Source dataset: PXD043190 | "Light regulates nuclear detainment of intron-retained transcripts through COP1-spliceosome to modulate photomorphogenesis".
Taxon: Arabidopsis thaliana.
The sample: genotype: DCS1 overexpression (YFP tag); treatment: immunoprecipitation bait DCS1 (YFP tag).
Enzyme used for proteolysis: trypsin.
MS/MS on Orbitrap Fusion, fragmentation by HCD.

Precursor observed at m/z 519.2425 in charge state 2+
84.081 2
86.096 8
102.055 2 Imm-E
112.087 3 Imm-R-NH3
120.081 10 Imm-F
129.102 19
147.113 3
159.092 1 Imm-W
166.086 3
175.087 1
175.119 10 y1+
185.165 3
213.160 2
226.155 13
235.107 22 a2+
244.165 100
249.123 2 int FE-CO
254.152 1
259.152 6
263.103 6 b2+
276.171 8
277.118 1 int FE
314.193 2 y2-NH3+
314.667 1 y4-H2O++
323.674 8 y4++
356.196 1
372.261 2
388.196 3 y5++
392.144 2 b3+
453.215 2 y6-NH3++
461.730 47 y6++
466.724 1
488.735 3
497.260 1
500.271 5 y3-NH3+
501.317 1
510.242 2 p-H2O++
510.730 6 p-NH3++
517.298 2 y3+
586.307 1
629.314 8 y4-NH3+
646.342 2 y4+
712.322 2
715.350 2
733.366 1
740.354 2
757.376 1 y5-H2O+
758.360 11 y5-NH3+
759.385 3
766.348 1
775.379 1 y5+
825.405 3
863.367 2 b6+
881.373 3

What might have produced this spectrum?
* DFEEWRR [very high, 98%]

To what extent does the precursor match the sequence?
-2.1 ppm, based on a calculated m/z of 519.2436.

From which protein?
Protein AIG2 B (AIG2B, Q9MBH2), residues 123 to 129; it is shared, with other genes numbering 3.

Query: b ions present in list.
b2, b3 and b6.